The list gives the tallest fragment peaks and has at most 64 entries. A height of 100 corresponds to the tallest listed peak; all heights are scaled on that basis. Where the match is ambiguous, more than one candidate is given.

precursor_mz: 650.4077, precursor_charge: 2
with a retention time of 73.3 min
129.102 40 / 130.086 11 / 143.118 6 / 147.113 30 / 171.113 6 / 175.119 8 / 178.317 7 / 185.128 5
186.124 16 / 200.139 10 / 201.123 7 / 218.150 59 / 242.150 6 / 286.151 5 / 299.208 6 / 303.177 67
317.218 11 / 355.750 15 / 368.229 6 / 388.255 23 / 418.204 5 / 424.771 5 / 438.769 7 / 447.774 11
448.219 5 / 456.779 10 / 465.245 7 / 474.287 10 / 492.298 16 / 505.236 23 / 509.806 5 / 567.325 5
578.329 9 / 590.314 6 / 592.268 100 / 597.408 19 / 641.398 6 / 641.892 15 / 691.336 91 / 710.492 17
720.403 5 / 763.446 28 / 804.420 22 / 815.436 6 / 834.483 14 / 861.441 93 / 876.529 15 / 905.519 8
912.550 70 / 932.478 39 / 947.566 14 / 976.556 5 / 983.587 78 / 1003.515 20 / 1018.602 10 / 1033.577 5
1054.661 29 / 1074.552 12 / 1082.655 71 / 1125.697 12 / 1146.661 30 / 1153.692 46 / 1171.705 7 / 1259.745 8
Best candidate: RLITLISDAVAK
Estimated probability: 0.90
PTMs: none | Monoisotopic mass: 1298.7922 Da | Share of listed intensity explained: 45% | Cleavages seen: 6 of 11 | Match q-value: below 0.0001 | Measured neutral mass: 1298.801 Da | Order not fixed by the main ion series: R1-L5, S7-D8
Peak labels: 147.113 is y1 | 218.150 is y2 | 317.218 is y3 | 388.255 is y4 | 590.314 is y6 | 597.408 is b5 | 710.492 is b6 | 355.750 is b6^2+ | 912.550 is b8 | 456.779 is b8^2+ | 983.587 is b9 | 492.298 is b9^2+ | 1082.655 is b10 | 1153.692 is b11 | 129.102 is y1-H2O | 130.086 is y1-NH3 | 200.139 is y2-H2O | 201.123 is y2-NH3 | 1125.697 is y11-H2O | 447.774 is b8-H2O^2+ | 1054.661 is a10 | 641.398 is parent-H2O^2+ | 641.892 is parent-NH3^2+ | 242.150 is int(AVA)
Apparently also in the isolation window: LGKPNGPVLAAAGLVSSDQR, 3+, precursor 650.70. Ions: 171.113 is b2 | 175.119 is y1 | 299.208 is b3 | 303.177 is y2 | 418.204 is y3 | 505.236 is y4 | 567.325 is b6 | 592.268 is y5 | 691.336 is y6 | 763.446 is b8 | 804.420 is y7 | 861.441 is y8 | 876.529 is b9 | 932.478 is y9 | 947.566 is b10 | 1003.515 is y10 | 1018.602 is b11 | 1074.552 is y11 | 1146.661 is b13 | 1259.745 is b14

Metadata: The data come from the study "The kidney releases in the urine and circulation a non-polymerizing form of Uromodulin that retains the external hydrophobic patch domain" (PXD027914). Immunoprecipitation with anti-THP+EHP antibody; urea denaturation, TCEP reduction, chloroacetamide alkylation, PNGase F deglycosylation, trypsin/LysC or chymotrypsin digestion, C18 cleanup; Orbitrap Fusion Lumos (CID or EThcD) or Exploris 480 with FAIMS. Recorded for this sample: organism: Homo sapiens; method: Orbitrap Fusion Lumos, trypsin digest, EThcD. Protein cleavage by trypsin. These are HCD spectra.